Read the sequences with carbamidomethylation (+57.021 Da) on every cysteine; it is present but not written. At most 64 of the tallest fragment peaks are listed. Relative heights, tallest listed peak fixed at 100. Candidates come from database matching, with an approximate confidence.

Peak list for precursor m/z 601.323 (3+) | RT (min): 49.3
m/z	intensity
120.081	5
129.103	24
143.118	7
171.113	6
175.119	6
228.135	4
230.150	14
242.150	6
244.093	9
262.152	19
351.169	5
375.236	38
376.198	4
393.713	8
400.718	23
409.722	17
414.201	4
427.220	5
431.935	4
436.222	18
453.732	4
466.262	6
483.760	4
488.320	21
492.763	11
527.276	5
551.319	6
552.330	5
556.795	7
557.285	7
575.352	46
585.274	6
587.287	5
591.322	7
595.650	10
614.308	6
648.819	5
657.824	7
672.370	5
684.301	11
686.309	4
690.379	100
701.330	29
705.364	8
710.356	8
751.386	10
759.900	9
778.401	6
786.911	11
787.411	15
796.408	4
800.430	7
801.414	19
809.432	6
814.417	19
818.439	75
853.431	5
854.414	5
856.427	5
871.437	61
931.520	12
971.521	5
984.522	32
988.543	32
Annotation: 175.119 y1 +R, 262.152 y2 +S, 375.236 y3 +L, 488.320 y4 +L, 575.352 y5 +S, 690.379 y6 +D, 818.439 y7 +Q, 409.722 y7(2+), 931.520 y8 +L, 466.262 y8(2+), 988.543 y9 +G, 551.319 y10(2+) +I, 786.911 y14(2+), 230.150 b2 +KT, 587.287 b5 +PME, 701.330 b6 +N, 351.169 b6(2+), 814.417 b7 +I, 871.437 b8 +G, 436.222 b8(2+), 984.522 b9 +L, 492.763 b9(2+), 556.795 b10(2+) +Q, 614.308 b11(2+) +D, 657.824 b12(2+) +S, 672.370 y6-H2O, 800.430 y7-H2O, 801.414 y7-NH3, 400.718 y7-H2O(2+), 971.521 y9-NH3, 778.401 y14-NH3(2+), 684.301 b6-NH3, 796.408 b7-H2O, 853.431 b8-H2O, 854.414 b8-NH3, 427.220 b8-H2O(2+), 483.760 b9-H2O(2+), 648.819 b12-H2O(2+), 705.364 b13-H2O(2+), 595.650 precursor-NH3(3+), 143.118 internal IG-CO, 171.113 internal IG, 228.135 internal NI, 242.150 internal LQ, 244.093 internal EN, 414.201 internal ENIG, 585.274 internal PMENI, 787.411 y14(2+) M+1
Best hit: KTPMENIGLQDSLLSR
Probability: 0.99
Elemental formula: C76H132N22O26S
Calculated monoisotopic mass: 1800.9404 Da
Share of listed intensity explained: 87%
From protein: DNA replication licensing factor MCM3 (MCM3, P25205)
Location: 463-478
Taxon: Homo sapiens
Measured neutral mass: 1800.947 Da

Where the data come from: Biological source: Homo sapiens. Fragmentation was carried out by HCD.